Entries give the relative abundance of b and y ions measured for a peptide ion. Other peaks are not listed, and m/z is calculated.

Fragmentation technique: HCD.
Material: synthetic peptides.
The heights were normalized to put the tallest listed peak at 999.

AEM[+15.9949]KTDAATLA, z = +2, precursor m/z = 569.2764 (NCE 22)
201.087 71 b2
203.139 458 y2
304.187 118 y3
348.122 24 b3
375.224 24 y4
417.687 47 b8^2
468.211 658 b9^2
469.237 24 y9^2
476.217 24 b4
524.753 482 b10^2
577.265 24 b5
692.292 35 b6
763.329 71 b7
790.430 35 y8
834.366 306 b8
935.414 999 b9
937.466 106 y9
1048.498 24 b10

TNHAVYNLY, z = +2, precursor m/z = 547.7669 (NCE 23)
182.081 979 y1
295.165 310 y2
343.666 10 b6^2
353.157 40 b3
400.688 190 b7^2
409.208 30 y3
424.194 110 b4
440.222 20 y7^2
457.230 380 b8^2
523.262 360 b5
572.271 50 y4
686.326 200 b6
800.369 999 b7
913.453 779 b8

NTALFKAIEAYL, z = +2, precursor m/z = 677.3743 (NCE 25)
132.102 120 y1
216.098 400 b2
287.135 180 b3
295.165 569 y2
366.202 60 y3
400.219 170 b4
494.777 140 b9^2
495.245 60 y4
530.295 320 b10^2
547.287 100 b5
611.827 70 b11^2
675.382 20 b6
679.366 10 y6
746.420 90 b7
807.461 90 y7
859.504 190 b8
954.529 240 y8
988.546 250 b9
1059.583 999 b10
1067.614 180 y9
1138.651 220 y10
1222.647 150 b11

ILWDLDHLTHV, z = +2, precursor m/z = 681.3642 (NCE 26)
227.175 270 b2
255.145 120 y2
356.193 60 y3
413.255 60 b3
528.282 80 b4
568.280 999 y9^2
606.336 130 y5
622.825 200 b10^2
624.822 360 y10^2
721.363 140 y6
834.447 120 y7
893.452 60 b7
949.474 410 y8
1107.583 130 b9
1135.553 749 y9

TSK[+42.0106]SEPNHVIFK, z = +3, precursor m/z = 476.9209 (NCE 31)
147.113 430 y1
189.087 579 b2
294.181 609 y2
322.200 130 y5^2
359.193 90 b3
379.221 40 y6^2
407.265 300 y3
427.748 999 y7^2
446.225 20 b4
462.215 100 b8^2
492.269 40 y8^2
506.334 260 y4
511.749 70 b9^2
535.785 330 y9^2
575.267 20 b5
620.838 410 y10^2
643.393 230 y5
664.354 260 y11^2
757.436 110 y6
786.363 20 b7
854.488 789 y7
923.422 20 b8
983.531 110 y8
1022.490 10 b9
1070.563 310 y9

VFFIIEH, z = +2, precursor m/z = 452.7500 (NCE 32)
156.077 999 y1
247.144 350 b2
285.119 559 y2
398.203 470 y3
511.287 270 y4
658.356 420 y5
805.424 130 y6